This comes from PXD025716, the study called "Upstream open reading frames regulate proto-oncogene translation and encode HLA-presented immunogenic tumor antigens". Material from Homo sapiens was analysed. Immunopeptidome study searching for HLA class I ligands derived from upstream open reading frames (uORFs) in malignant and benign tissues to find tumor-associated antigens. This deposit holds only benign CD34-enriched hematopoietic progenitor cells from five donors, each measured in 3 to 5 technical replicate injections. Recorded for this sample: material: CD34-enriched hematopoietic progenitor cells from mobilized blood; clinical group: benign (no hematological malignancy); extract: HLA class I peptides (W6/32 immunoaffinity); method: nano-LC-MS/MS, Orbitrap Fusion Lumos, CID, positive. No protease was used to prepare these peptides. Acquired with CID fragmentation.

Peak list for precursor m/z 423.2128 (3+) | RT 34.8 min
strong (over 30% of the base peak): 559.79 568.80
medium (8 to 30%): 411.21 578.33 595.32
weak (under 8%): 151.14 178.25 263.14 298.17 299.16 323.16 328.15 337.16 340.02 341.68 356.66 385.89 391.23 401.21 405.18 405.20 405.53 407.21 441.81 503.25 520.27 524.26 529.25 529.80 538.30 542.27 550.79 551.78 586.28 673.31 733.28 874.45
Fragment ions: 263.14 is y2 +PF; 391.23 is y3 +K; 538.30 is y4 +F; 595.32 is y5 +G; 298.17 is y5^2; 341.68 is y6^2 +S; 520.27 is y10^2; 568.80 is y11^2 +P; 529.25 is b5; 586.28 is b6 +G; 673.31 is b7 +S; 337.16 is b7^2; 503.25 is b10^2 +GFK; 551.78 is b11^2 +P; 559.79 is y11-H2O^2; 328.15 is b7-H2O^2; 356.66 is b8-H2O^2; 542.27 is int. PRGSGS
Sequence: MPRGSGSGFKPF
Reliability: very strong, 99%
Close rivals: none
Elemental formula: C57H86N16O15S
Backbone bonds with an ion: 9 of 11
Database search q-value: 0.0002
Source protein: SAFB-like transcription modulator (SLTM, Q9NWH9)
Taxon: Homo sapiens
Neutral mass: 1266.617 Da
Residues whose order the peaks leave open: R3-S5